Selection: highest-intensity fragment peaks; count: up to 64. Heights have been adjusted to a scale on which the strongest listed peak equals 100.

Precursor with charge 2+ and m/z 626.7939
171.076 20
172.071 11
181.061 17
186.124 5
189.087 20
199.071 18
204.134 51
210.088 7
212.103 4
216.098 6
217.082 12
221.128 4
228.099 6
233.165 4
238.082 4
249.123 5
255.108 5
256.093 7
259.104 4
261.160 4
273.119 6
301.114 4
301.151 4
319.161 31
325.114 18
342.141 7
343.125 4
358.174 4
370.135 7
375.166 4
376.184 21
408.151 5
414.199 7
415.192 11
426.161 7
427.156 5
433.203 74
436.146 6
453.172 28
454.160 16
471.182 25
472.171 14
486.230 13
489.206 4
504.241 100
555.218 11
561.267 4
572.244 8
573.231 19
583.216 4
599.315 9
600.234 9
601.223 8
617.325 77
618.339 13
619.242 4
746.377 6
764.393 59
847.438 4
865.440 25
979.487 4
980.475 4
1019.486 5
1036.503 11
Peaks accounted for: 504.241 is y6; 617.325 is y7; 433.203 is y5; 764.393 is y8; 204.134 is y2; 319.161 is y3; 865.440 is y9; 471.182 is b5-H2O; 376.184 is y4; 189.087 is a2; 199.071 is b2-H2O; 472.171 is b5-NH3; 217.082 is b2; 1036.503 is y11; 172.071 is int(GN); 256.093 is b3-H2O; 370.135 is b4-H2O; 273.119 is int(GNT); 216.098 is int(NT); 186.124 is y2-H2O; 249.123 is int(TF); 255.108 is int(GNT-H2O); 1019.486 is y11-NH3; 301.114 is int(AGGN(deam)); 979.487 is y10; 847.438 is y9-H2O; 259.104 is int(SGN); 221.128 is int(TF-CO); 619.242 is b6-NH3; 233.165 is int(FL-CO); 301.151 is y3-H2O; 261.160 is int(FL); 358.174 is y4-H2O
Call: ESGNTFLAGGN(deam)GK (firm, 99%)
Modified residues: deamidation on N11
Calculated monoisotopic mass: 1251.5731 Da
Explained intensity: 69%
Backbone bonds with an ion: 10 of 12
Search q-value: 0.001
Measured neutral mass: 1251.573 Da
Stretches of unproven order: E1-S2, G12-K13

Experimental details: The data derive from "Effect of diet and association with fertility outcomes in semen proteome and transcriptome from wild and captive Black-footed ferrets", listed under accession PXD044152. Source organism: Mustela nigripes. Conditions of this sample: material: semen (pooled by diet group); method: C18 nanoLC 60 min, Orbitrap Exploris 480, data-dependent acquisition. Cleavage enzyme: trypsin.